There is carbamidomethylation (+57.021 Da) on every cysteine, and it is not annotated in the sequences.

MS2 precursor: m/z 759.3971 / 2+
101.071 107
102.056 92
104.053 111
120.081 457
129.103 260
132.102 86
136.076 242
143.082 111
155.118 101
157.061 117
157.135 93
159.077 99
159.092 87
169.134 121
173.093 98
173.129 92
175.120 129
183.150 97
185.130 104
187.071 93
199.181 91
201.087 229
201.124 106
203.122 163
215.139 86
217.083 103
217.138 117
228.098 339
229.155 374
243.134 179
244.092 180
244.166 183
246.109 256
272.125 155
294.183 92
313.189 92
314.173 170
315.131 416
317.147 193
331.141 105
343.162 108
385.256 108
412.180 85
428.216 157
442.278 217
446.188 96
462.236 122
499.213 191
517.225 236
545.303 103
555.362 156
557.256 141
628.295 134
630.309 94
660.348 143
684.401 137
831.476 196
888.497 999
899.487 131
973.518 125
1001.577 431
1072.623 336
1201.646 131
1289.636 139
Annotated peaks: y1 = 132.102 | y2 = 229.155 | y3 = 385.256 | y4 = 442.278 | y5 = 555.362 | y6 = 684.401 | y7 = 831.476 | y8 = 888.497 | y9 = 1001.577 | y10 = 1072.623 | y11 = 1201.646 | b3 = 246.109 | b4 = 317.147 | b5 = 446.188 | b6 = 517.225 | b7 = 630.309 | b13 = 1289.636 | b2-H2O = 157.061 | b3-H2O = 228.098 | b6-H2O = 499.213 | int AA = 143.082 | int AI-CO = 157.135 | int SA = 159.077 | int AE-CO = 173.093 | int AI = 185.130 | int AE = 201.087 | int EL-CO = 215.139 | int EL = 243.134 | int AAE = 272.125 | int EAI = 314.173 | int AAEA = 343.162 | Imm-E = 102.056 | Imm-F = 120.081
First choice: SSAAEAIGFELGRPL
Confidence: very likely
Precursor mass error: -5.9 ppm
Cleavages seen: 12 of 14

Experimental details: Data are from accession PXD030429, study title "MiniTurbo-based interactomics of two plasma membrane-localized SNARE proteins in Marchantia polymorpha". The sample material stems from Marchantia polymorpha. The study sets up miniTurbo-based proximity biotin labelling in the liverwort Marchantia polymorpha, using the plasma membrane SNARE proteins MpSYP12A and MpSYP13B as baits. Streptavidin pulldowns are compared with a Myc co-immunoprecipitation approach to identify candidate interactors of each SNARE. Protease used: trypsin. Instrument: Q Exactive (fragmentation by HCD).